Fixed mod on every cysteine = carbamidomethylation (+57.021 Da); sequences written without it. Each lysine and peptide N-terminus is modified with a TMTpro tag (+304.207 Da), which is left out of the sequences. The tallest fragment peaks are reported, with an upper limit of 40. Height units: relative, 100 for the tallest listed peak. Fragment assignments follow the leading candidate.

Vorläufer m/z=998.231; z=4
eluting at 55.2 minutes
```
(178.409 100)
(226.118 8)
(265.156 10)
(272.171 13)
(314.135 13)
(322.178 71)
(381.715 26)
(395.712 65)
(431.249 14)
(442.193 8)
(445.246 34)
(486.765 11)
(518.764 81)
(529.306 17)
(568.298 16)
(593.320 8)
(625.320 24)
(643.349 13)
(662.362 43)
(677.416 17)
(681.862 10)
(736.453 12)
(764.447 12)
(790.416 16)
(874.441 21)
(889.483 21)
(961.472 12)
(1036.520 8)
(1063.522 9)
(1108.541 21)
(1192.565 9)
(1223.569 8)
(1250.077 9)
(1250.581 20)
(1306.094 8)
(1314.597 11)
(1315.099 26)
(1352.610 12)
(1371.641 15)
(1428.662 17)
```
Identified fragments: y2 at 272.171, y6 at 662.362, y8 at 874.441, y9 at 961.472, y10 at 1108.541, y11 at 1223.569, y12 at 1352.610, y16++ at 1063.522, y18++ at 1192.565, y19++ at 1250.077, y20++ at 1314.597, b2 at 529.306, b2++ at 265.156, b3 at 643.349, b3++ at 322.178, b4 at 790.416, b4++ at 395.712, b5 at 889.483, b5++ at 445.246, b6 at 1036.520, b6++ at 518.764, b7++ at 568.298, b8++ at 625.320, b9++ at 681.862, y20-NH3++ at 1306.094, y19++ isotope at 1250.581, y20++ isotope at 1315.099
Sequences that fit:
1. SHNFVM[Oxidation]VNLEDEEEPKDEDFSPDGGYIPR [0.99]
Modified residues: oxidation on M6 | Formula: C162[13C]14H263N39[15N]4O60S | Calculated mass: 3988.8922 Da | Share of listed intensity explained: 70% | Bond coverage: 18 of 28 | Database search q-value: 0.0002 | Precursor neutral mass: 3988.895 Da | Peptide ends: one end was not made by the enzyme | Residues whose order the peaks leave open: S1-H2, E14-D17, P22-D23, G24-I27, P28-R29

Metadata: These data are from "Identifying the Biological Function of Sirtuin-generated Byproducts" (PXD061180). This one is from Homo sapiens. Sample conditions: strain: HCT116; material: cell lysate; extract: soluble fraction after 48-58 °C heat gradient; multiplexed treatments: water control, O-acetyl-ADP-ribose, ADP-ribose, nicotinamide, NAD, AMP (1 mM each). enzyme=trypsin. Instrument: Orbitrap Fusion Lumos (fragmentation by HCD).